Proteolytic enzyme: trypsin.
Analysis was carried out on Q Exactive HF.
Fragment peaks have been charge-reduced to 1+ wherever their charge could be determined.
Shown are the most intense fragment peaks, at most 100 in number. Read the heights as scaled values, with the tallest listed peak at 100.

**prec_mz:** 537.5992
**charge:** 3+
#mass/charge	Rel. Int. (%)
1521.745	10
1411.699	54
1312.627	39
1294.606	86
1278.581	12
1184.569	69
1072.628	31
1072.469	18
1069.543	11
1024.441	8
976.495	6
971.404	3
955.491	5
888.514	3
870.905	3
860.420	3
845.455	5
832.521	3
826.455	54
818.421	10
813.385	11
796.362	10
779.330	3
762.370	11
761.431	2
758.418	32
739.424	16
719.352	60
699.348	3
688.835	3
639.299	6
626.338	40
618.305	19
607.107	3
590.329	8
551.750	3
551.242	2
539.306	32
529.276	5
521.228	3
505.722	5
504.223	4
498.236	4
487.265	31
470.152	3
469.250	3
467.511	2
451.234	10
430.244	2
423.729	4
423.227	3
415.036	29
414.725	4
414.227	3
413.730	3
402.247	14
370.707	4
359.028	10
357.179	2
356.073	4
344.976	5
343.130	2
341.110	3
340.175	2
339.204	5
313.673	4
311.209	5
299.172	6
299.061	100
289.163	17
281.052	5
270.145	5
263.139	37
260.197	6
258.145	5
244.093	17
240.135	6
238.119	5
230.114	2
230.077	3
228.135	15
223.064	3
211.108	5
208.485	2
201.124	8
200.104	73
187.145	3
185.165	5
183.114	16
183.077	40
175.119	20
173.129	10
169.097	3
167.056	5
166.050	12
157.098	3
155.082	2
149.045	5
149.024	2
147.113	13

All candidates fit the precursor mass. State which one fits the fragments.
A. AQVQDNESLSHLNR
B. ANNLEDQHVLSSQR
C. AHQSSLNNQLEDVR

It's A: AQVQDNESLSHLNR. How many b and y ions match? 16 for A, 5 for B and 1 for C.

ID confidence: 0.99
Peak labels: {"173.129": "internal SL-28", "175.119": "y1", "183.077": "b2-17", "183.114": "internal SL-18", "200.104": "b2", "201.124": "internal SL", "228.135": "internal QV", "230.077": "internal DN", "244.093": "internal QD", "289.163": "y2", "299.172": "b3", "313.673": "y5^2+", "402.247": "y3", "413.730": "y7^2+", "469.250": "y8-18^2+", "539.306": "y4", "626.338": "y5", "739.424": "y6", "826.455": "y7", "955.491": "y8", "1069.543": "y9", "1184.569": "y10", "1294.606": "y11-18", "1312.627": "y11", "1411.699": "y12", "1521.745": "y13-18"}